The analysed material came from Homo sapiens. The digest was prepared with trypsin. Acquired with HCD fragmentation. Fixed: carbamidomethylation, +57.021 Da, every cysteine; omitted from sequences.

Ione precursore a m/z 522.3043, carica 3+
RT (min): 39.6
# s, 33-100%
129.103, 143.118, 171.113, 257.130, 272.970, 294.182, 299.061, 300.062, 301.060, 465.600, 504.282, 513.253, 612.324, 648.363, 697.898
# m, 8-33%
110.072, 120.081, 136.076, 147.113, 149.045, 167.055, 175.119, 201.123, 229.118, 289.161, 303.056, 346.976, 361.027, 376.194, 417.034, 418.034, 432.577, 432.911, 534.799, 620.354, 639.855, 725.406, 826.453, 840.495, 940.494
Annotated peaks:
mz,ion
110.072,imm H
143.118,a2
171.113,b2
175.119,y1
257.130,y4^2
289.161,y2
376.194,y3
432.577,y12^3
432.911,y12^3+i
465.600,y13^3
513.253,y4
534.799,y9^2
612.324,y5
639.855,y12-NH3^2
648.363,y12^2
697.898,y13^2
725.406,y6
826.453,y7
840.495,b9
940.494,y8
Rank 1: GLVGGLKNTLVHSNR (0.99)
Protein's organism: Homo sapiens
Observed mass: 1563.891 Da
Stretches of unproven order: G1-L2, G4-L6